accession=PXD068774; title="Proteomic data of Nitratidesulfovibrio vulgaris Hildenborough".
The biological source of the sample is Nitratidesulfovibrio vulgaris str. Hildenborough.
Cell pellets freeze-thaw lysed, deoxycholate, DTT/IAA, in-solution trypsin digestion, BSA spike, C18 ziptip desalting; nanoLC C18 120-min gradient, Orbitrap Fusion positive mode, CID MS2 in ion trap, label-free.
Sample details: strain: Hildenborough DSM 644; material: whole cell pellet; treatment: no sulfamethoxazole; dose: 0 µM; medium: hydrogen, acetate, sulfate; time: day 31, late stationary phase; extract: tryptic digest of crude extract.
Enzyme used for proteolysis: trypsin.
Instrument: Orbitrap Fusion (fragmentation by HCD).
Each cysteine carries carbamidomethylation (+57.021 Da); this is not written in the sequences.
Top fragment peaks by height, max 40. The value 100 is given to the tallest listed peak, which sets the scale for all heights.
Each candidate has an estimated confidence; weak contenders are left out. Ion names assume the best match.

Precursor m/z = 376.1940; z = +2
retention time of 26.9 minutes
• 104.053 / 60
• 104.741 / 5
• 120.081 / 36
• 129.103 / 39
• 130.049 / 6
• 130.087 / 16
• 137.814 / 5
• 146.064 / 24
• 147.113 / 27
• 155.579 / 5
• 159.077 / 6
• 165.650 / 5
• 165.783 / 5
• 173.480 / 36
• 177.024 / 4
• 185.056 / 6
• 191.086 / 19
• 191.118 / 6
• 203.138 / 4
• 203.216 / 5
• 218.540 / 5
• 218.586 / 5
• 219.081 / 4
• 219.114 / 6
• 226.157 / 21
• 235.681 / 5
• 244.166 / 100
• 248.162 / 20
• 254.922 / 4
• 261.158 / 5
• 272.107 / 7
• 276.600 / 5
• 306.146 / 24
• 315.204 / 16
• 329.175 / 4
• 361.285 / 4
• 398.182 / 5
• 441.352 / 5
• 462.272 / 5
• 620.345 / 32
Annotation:
147.11	y1
244.17	y2
315.20	y3
462.27	y4
620.35	y6
219.08	b2
129.10	y1-18
130.09	y1-17
226.16	y2-18
272.11	b3-18
191.09	a2
159.08	SA internal
191.12	AF-28 internal
219.11	AF internal
306.15	SAF internal
104.05	imm M
120.08	imm F
Likeliest peptide: MSAFAPK [confident, 99%]
Chemical formula: C34H54N8O9S; Mass error: +0.0 ppm; Cleavages seen: 6 of 6; Order taken from the database: none